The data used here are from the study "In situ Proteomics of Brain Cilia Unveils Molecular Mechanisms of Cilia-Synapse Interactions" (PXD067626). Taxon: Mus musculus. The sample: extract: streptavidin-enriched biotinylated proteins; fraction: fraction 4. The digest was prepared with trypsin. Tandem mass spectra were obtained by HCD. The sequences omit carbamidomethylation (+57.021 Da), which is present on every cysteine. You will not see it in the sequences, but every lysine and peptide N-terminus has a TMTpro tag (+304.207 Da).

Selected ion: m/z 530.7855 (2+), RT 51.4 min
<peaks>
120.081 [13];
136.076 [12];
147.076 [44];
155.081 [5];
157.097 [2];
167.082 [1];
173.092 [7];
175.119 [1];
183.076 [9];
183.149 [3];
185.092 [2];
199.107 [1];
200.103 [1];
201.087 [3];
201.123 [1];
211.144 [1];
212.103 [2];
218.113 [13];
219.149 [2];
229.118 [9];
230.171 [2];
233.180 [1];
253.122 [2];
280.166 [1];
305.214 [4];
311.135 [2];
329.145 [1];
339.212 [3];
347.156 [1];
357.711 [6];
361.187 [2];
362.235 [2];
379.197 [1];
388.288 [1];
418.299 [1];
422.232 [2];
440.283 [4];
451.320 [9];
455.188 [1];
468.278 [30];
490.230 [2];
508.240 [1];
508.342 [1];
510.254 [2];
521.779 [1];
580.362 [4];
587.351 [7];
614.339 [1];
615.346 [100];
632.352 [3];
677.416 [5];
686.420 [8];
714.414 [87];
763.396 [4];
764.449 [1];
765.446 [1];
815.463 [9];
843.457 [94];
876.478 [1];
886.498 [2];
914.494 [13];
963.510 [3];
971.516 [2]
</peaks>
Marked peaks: y2 (147.08) | y3 (218.11) | y4 (347.16) | b1 (468.28) | b2 (615.35) | b3 (714.41) | b4 (843.46) | b5 (914.49) | b6 (971.52) | y3-18 (200.10) | y4-18 (329.15) | a1 (440.28) | a2 (587.35) | a3 (686.42) | a4 (815.46) | a5 (886.50) | precursor-18(2+) (521.78) | int EA-28 (173.09) | int EA-18 (183.08) | int EA (201.09) | int VE-28 (201.12) | int VE (229.12) | immonium F (120.08) | immonium Y (136.08) | cleaved tag (305.21)
Best candidate: YFVEAGA
Confidence: confident, 99%
Elemental formula: C44[13C]7H74N8[15N]2O14
Calculated mass: 1059.5562 Da
Share of listed intensity explained: 85%
Cleavages seen: 6 of 6
Measured neutral mass: 1059.556 Da